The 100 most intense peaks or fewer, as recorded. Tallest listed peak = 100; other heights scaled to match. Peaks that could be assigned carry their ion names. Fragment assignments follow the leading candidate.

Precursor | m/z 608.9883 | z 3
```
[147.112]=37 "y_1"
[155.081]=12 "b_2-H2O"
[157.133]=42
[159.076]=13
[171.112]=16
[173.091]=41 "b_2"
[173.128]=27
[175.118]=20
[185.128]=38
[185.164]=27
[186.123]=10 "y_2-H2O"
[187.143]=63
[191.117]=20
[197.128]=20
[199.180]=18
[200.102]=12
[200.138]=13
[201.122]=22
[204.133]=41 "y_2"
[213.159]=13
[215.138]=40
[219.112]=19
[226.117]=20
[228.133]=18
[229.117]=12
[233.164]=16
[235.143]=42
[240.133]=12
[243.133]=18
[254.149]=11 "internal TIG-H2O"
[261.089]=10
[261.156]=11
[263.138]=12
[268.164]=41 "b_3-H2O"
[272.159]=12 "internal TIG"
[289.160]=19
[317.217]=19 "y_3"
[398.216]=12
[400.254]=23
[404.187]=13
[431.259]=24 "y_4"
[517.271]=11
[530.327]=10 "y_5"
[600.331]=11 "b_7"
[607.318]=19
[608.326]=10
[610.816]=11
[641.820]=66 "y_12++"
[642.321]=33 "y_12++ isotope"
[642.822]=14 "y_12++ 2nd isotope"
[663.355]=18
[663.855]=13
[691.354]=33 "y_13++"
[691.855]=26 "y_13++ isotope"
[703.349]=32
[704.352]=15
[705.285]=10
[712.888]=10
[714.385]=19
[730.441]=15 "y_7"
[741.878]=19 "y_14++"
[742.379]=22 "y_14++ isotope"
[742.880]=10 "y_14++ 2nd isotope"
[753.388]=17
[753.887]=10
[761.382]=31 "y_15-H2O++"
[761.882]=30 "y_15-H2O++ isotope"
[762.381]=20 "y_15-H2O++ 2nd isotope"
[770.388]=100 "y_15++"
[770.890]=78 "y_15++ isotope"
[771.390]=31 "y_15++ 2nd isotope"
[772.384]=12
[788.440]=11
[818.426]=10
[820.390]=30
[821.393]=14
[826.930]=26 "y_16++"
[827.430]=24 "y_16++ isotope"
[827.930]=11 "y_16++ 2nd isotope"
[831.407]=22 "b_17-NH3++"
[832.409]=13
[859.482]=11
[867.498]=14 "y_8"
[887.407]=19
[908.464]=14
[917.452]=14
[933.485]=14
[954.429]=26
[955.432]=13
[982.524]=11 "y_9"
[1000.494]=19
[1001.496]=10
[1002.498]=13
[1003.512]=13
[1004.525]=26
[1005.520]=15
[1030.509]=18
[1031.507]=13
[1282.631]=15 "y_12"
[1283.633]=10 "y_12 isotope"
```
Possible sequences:
1. ATIGTVGNEDHSLVNLGK: very high
Modified residues: none | Calculated mass: 1823.9377 Da | Intensity explained: 44% | Backbone bonds with an ion: 14 of 17 | Observed mass: 1823.943 Da

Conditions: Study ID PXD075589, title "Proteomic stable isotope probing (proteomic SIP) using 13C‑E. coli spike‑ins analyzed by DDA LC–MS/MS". Recorded for this sample: organism: mouse gut microbiome with Escherichia coli spike-in; material: feces peptides spiked with E. coli peptides; treatment: 13C-labeled E. coli peptide spike-in; dose: 50 atom% 13C. enzyme=trypsin. These are HCD spectra acquired on Orbitrap Fusion.